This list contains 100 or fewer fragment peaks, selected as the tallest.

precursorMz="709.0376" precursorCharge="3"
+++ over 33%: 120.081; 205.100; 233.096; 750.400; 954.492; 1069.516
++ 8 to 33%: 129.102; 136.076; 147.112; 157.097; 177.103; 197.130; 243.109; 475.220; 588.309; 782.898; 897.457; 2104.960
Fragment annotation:
- 120.08: immonium F
- 129.10: y1-H2O
- 147.11: y1
- 205.10: a2
- 233.10: b2
- 243.11: internal NQ
- 475.22: b4
- 588.31: b5
- 750.40: y7
- 897.46: y8
- 954.49: y9
- 1069.52: y10
Putative peptide: TMLELLNQLDGFSSTSQIK [0.90]
PTMs: none; Elemental formula: C92H153N23O32S; Monoisotopic mass: 2124.0773 Da; Error: +6.4 ppm; Cleavages seen: 8 of 18; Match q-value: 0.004

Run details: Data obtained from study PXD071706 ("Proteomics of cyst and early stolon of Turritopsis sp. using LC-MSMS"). Sample conditions: organism: Turritopsis sp; material: early stolon; treatment: mechanical injury. Peptides were generated by digestion with trypsin. The fragmentation method was HCD, and the measurements were made on LTQ Orbitrap.